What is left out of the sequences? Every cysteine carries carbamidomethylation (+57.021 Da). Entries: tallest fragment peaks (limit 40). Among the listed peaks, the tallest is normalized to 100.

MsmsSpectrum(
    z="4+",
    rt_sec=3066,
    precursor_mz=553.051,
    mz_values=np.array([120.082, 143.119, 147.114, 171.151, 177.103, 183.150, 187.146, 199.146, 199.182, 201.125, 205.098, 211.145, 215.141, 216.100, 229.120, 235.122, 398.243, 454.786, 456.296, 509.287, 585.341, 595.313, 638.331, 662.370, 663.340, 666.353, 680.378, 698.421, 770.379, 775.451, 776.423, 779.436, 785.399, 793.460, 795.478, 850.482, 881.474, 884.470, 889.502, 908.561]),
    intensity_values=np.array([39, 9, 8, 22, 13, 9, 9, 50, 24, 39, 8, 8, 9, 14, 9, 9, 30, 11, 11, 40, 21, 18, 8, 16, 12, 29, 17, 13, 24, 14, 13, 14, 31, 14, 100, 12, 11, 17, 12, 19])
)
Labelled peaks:
147.11	y1
509.29	y4
638.33	y5
785.40	y6
884.47	y7
680.38	b6
793.46	b7
662.37	b6-H2O
775.45	b7-H2O
199.18	a2
120.08	imm. F
Possible sequences:
- LIQHSTIIGFSQVFEPHQK (0.90)
Modified residues: none | Calculated mass: 2208.1691 Da | Intensity explained: 29% | Backbone bonds with an ion: 7 of 18 | Species: Homo sapiens | Observed mass: 2208.175 Da | Order not shown by the fragments: L1-T6, I8-Q12, P16-Q18

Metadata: The biological material was derived from Homo sapiens. Which fragmentation method? HCD.